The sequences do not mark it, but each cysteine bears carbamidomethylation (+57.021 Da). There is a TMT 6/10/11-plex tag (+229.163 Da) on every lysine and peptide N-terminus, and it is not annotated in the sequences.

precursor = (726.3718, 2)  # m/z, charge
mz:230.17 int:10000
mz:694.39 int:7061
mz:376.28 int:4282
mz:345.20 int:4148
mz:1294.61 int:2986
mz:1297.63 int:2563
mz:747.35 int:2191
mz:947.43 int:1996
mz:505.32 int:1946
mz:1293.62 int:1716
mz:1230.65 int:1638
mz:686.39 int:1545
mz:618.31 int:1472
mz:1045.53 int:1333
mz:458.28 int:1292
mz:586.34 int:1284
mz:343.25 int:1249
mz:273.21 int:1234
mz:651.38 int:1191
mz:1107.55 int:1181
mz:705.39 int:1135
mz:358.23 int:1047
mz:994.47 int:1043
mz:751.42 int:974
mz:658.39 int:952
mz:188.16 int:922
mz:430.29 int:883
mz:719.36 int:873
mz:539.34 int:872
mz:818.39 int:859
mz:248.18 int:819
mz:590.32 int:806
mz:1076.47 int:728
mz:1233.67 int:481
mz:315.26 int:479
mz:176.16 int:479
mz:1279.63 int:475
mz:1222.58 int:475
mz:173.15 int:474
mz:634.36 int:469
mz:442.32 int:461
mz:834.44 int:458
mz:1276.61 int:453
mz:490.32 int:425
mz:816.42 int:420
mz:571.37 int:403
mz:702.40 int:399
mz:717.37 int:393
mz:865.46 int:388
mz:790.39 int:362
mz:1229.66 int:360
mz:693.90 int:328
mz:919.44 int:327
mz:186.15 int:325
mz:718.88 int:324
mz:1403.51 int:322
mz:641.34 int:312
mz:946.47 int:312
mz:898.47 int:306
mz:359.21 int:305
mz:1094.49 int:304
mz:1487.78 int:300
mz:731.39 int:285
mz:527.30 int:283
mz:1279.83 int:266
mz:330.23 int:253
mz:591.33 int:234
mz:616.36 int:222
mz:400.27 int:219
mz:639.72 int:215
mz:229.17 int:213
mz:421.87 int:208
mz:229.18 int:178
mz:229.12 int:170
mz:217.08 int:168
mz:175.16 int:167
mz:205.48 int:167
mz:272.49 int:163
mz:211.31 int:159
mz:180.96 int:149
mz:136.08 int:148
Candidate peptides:
1) DLCEAEEK, probability 90%
Chemical formula: C55[13C]8H104N12[15N]2O22S; Precursor mass error: -6.1 ppm; Matched intensity: 47%; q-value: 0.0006; Source protein: Sec1 family domain-containing protein 2 (SCFD2, Q8WU76); Location: 490-497; Protein's organism: Homo sapiens
Peak identities: 230.17 = intact tag, 345.20 = b1, 376.28 = y1, 430.29 = a2, 458.28 = b2, 505.32 = y2, 590.32 = a3, 616.36 = y3-H2O, 618.31 = b3, 634.36 = y3, 705.39 = y4, 717.37 = precursor-H2O++, 719.36 = a4, 747.35 = b4, 790.39 = a5, 816.42 = y5-H2O, 818.39 = b5, 834.44 = y5, 919.44 = a6, 947.43 = b6, 994.47 = y6, 1076.47 = b7, 1107.55 = y7

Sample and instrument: The sample analysed here came from Homo sapiens. For digestion, trypsin was used. The instrument in this experiment was Q Exactive; ions were fragmented by HCD.